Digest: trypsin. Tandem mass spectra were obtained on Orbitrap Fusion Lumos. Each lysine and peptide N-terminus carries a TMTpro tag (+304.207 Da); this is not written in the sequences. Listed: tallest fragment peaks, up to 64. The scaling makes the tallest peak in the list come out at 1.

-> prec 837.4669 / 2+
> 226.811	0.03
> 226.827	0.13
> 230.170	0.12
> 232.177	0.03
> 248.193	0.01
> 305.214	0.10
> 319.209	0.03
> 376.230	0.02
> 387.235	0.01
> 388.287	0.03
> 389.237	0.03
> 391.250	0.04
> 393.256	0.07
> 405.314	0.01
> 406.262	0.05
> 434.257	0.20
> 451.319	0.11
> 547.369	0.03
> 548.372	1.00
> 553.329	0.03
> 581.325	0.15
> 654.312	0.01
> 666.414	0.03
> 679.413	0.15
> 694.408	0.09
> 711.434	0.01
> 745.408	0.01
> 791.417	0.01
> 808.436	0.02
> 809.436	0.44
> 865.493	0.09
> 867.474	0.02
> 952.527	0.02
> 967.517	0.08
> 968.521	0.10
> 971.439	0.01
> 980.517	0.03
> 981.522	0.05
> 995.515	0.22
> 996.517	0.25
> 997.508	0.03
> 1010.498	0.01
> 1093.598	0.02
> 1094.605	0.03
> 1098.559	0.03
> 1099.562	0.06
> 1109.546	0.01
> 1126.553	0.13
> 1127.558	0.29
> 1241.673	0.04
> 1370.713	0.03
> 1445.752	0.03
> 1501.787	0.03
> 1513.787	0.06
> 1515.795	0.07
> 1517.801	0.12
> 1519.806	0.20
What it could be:
* EFLDWMPK	very high
Calculated monoisotopic mass: 1672.9144 Da
Share of listed intensity explained: 63%
Bonds covered: 7 of 7
Assignments:
> 226.811	0.03 "n/a"
> 226.827	0.13 "n/a"
> 230.170	0.12 "n/a"
> 232.177	0.03 "n/a"
> 248.193	0.01 "n/a"
> 305.214	0.10 "cleaved tag"
> 319.209	0.03 "n/a"
> 376.230	0.02 "n/a"
> 387.235	0.01 "n/a"
> 388.287	0.03 "n/a"
> 389.237	0.03 "n/a"
> 391.250	0.04 "n/a"
> 393.256	0.07 "n/a"
> 405.314	0.01 "n/a"
> 406.262	0.05 "a1"
> 434.257	0.20 "b1"
> 451.319	0.11 "y1"
> 547.369	0.03 "n/a"
> 548.372	1.00 "y2"
> 553.329	0.03 "a2"
> 581.325	0.15 "b2"
> 654.312	0.01 "n/a"
> 666.414	0.03 "a3"
> 679.413	0.15 "y3"
> 694.408	0.09 "b3"
> 711.434	0.01 "n/a"
> 745.408	0.01 "n/a"
> 791.417	0.01 "b4-H2O"
> 808.436	0.02 "n/a"
> 809.436	0.44 "b4"
> 865.493	0.09 "y4"
> 867.474	0.02 "n/a"
> 952.527	0.02 "n/a"
> 967.517	0.08 "a5"
> 968.521	0.10 "n/a"
> 971.439	0.01 "n/a"
> 980.517	0.03 "y5"
> 981.522	0.05 "n/a"
> 995.515	0.22 "b5"
> 996.517	0.25 "b5 isotope"
> 997.508	0.03 "n/a"
> 1010.498	0.01 "n/a"
> 1093.598	0.02 "y6"
> 1094.605	0.03 "n/a"
> 1098.559	0.03 "a6"
> 1099.562	0.06 "n/a"
> 1109.546	0.01 "n/a"
> 1126.553	0.13 "b6"
> 1127.558	0.29 "n/a"
> 1241.673	0.04 "n/a"
> 1370.713	0.03 "n/a"
> 1445.752	0.03 "n/a"
> 1501.787	0.03 "n/a"
> 1513.787	0.06 "n/a"
> 1515.795	0.07 "n/a"
> 1517.801	0.12 "n/a"
> 1519.806	0.20 "n/a"